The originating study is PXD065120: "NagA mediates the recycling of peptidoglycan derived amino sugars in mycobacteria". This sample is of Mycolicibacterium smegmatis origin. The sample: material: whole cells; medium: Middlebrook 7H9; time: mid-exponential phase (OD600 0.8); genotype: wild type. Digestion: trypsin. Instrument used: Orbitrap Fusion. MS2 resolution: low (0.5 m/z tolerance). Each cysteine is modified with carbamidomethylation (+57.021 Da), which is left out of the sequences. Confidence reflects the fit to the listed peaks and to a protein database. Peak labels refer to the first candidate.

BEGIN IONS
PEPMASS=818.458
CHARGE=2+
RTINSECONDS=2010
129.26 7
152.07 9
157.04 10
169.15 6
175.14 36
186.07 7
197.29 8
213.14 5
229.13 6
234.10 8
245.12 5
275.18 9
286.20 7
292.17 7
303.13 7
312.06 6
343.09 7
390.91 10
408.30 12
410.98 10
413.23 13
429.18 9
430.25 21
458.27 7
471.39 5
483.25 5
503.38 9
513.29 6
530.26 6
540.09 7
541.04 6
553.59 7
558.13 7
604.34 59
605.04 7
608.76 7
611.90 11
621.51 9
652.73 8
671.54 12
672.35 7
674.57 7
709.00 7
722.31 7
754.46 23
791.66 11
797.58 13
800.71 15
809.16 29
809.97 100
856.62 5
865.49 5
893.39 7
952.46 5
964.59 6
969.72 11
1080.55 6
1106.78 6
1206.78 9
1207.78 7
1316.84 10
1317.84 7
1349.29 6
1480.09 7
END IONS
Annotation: y1+ = 175.14; y4+ = 430.25; y8+ = 856.62; y8++ = 429.18; y9+ = 969.72; y10+ = 1106.78; y12+ = 1316.84; b4+ = 530.26; b8+ = 964.59; b10+ = 1206.78; y1-H2O+ = 157.04; y2-NH3+ = 245.12; y4-NH3+ = 413.23; y9-NH3+ = 952.46; b2-NH3+ = 303.13; b4-NH3+ = 513.29; a1+ = 129.26; a2+ = 292.17; b10+ M+1 = 1207.78; y12+ M+1 = 1317.84
Putative peptide: RYPLHLLANQPASR
Match confidence: 99%
Modified residues: none; Chemical formula: C73H118N24O19; Calculated mass: 1634.9005 Da; Intensity explained: 27%; Cleavages seen: 7 of 13; Protein: Biotin sulfoxide reductase bisC (Molybdopterin oxidoreductase) (bisC, I7G9A9); Order taken from the database: R1-Y2, P3-L4, L7-A8, N9-Q10, P11-S13